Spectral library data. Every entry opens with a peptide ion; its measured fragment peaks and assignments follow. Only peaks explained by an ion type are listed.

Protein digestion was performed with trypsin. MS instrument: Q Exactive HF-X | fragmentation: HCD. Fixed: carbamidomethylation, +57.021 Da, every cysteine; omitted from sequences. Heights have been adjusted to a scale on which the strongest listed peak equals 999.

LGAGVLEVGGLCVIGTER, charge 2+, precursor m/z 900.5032
peak 171.115 62 <b2>
peak 175.122 120 <y1>
peak 186.090 50 <int. GAG>
peak 214.122 60 <int. VGG>
peak 228.138 90 <int. AGV>
peak 242.154 48 <b3>
peak 243.138 66 <int. LE>
peak 270.185 91 <int. GVL>
peak 271.180 54 <a4>
peak 285.159 283 <int. GAGV>
peak 299.176 194 <b4>
peak 327.207 70 <int. VGGL>
peak 341.224 44 <int. AGVL>
peak 342.207 53 <int. VLE>
peak 343.167 118 <int. EVGG>
peak 370.250 420 <a5>
peak 398.245 305 <b5>
peak 462.237 248 <y4>
peak 483.336 140 <a6>
peak 511.329 75 <b6>
peak 575.324 118 <y5>
peak 612.378 54 <a7>
peak 622.364 132 <b7-18>
peak 640.378 117 <b7>
peak 674.394 58 <y6>
peak 834.425 168 <y7>
peak 1004.535 260 <y9>
peak 1061.556 999 <y10>
peak 1160.626 496 <y11>
peak 1289.669 453 <y12>
peak 1402.755 458 <y13>
Est. probability: 0.99

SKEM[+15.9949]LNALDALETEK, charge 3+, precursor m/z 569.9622
peak 129.104 427 <y1-18>
peak 130.088 130 <y1-17>
peak 147.115 306 <y1>
peak 173.095 112 <b3(2+)>
peak 300.159 119 <int. ALD>
peak 377.208 241 <y3>
peak 395.697 210 <b7(2+)>
peak 488.243 122 <y4-18>
peak 506.252 274 <y4>
peak 605.308 83 <b5>
peak 619.338 328 <y5>
peak 690.377 338 <y6>
peak 726.391 100 <b7-64>
peak 773.361 131 <b7-17>
peak 787.390 105 <y7-18>
peak 805.405 999 <y7>
peak 901.470 95 <y8-17>
peak 918.490 155 <y8>
Est. probability: 0.99

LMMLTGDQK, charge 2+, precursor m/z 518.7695
peak 101.109 27 <imm. K>
peak 104.055 162 <imm. M>
peak 129.104 413 <y1-18>
peak 130.088 85 <y1-17>
peak 147.115 138 <y1>
peak 215.143 30 <int. LT>
peak 217.140 999 <a2>
peak 235.096 39 <int. MM-28>
peak 245.135 506 <b2>
peak 257.165 117 <y2-18>
peak 258.148 181 <y2-17>
peak 263.091 45 <int. MM>
peak 274.107 38 <int. TGD>
peak 275.175 205 <y2>
peak 346.185 27 <int. MLT>
peak 376.178 92 <b3>
peak 387.195 26 <int. LTGD>
peak 390.205 44 <y3>
peak 402.167 50 <int. TGDQ>
peak 447.226 169 <y4>
peak 530.261 26 <y5-18>
peak 531.251 29 <y5-17>
peak 548.275 434 <y5>
peak 643.348 35 <y6-18>
peak 661.361 338 <y6>
peak 774.395 39 <y7-18>
peak 792.403 666 <y7>
peak 923.448 157 <y8>
Est. probability: 0.99

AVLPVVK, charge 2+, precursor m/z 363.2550
peak 129.104 183 <y1-18>
peak 130.088 92 <y1-17>
peak 143.120 999 <a2>
peak 147.115 253 <y1>
peak 169.136 77 <int. PV-28>
peak 171.115 460 <b2>
peak 183.152 102 <int. LP-28>
peak 185.168 42 <int. VL-28>
peak 197.131 194 <int. PV>
peak 211.147 114 <int. LP>
peak 213.164 26 <int. VL>
peak 221.658 82 <y4(2+)>
peak 228.174 41 <y2-18>
peak 246.185 307 <y2>
peak 278.201 41 <y5(2+)>
peak 284.202 25 <b3>
peak 296.201 159 <int. PVV>
peak 310.217 136 <int. VLP>
peak 345.254 62 <y3>
peak 409.287 91 <int. VLPV>
peak 442.309 587 <y4>
peak 555.394 543 <y5>
peak 654.464 44 <y6>
Est. probability: 0.99

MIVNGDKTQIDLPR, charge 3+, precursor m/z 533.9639
peak 104.055 443 <imm. M>
peak 175.121 147 <y1>
peak 217.140 999 <a2>
peak 245.135 284 <b2>
peak 272.176 137 <y2>
peak 327.208 182 <int. IVN>
peak 358.214 140 <int. KTQ>
peak 385.261 344 <y3>
peak 482.278 170 <y4-18>
peak 500.291 148 <y4>
peak 613.377 783 <y5>
peak 628.842 337 <y11(2+)>
peak 678.377 500 <y12(2+)>
peak 741.443 175 <y6>
peak 842.486 195 <y7>
Est. probability: 0.99

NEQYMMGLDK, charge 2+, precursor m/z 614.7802
peak 101.073 415 <imm. Q>
peak 102.057 442 <imm. E>
peak 104.055 137 <imm. M>
peak 129.104 383 <y1-18>
peak 130.088 204 <y1-17>
peak 136.078 999 <imm. Y>
peak 143.120 400 <int. GL-28>
peak 147.115 434 <y1>
peak 171.115 250 <int. GL>
peak 216.101 941 <a2>
peak 226.085 449 <b2-18>
peak 244.096 710 <b2>
peak 262.144 478 <y2>
peak 355.127 163 <b3-17>
peak 372.156 444 <b3>
peak 375.229 151 <y3>
peak 417.184 148 <int. MGLD>
peak 432.251 831 <y4>
peak 484.229 248 <y8-18(2+)>
peak 563.294 823 <y5>
peak 694.336 731 <y6>
peak 857.401 988 <y7>
peak 967.449 151 <y8-18>
peak 968.435 409 <y8-17>
peak 985.460 438 <y8>
Est. probability: 0.99